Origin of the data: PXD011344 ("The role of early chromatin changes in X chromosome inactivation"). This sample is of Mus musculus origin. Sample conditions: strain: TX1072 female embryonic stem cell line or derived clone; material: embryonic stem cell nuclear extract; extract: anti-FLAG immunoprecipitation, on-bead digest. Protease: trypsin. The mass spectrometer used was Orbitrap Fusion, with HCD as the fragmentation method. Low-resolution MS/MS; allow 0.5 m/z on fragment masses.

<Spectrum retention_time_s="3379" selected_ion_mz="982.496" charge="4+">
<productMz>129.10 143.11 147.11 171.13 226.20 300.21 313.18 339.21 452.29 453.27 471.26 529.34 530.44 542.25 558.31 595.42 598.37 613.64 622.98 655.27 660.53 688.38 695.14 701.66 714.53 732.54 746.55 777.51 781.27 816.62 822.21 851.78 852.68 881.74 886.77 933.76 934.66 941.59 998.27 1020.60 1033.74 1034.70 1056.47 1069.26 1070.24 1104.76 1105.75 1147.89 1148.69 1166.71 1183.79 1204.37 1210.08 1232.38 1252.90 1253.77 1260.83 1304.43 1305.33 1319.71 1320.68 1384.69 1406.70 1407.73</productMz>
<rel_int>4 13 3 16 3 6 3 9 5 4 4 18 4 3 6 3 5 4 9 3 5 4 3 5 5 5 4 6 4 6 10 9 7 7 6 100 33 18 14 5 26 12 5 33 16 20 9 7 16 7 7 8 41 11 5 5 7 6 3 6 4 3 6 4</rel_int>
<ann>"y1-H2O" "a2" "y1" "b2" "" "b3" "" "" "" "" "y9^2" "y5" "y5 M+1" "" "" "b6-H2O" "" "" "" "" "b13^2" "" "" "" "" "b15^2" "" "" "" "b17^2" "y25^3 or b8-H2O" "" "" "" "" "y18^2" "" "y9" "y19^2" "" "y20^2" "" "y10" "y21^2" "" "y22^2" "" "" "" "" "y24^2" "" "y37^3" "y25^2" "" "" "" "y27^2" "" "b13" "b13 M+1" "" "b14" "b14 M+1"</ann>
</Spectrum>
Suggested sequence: AVEPSEVQHVTAASGPASAAAEPPSTGKEIDPDSIPTAIK picked at isotope +1 (prob. 80%) / AVEPSEVQ[+0.9840]HVTAASGPASAAAEPPSTGKEIDPDSIPTAIK (prob. 5%) / something else (prob. 15%)
Deamidation and a 13C precursor both add about 1 Da.
Source protein: Serine/Arginine-related protein 53 (Rsrc1, Q9DBU6); Neutral mass: 3925.955 Da (M+1 peak)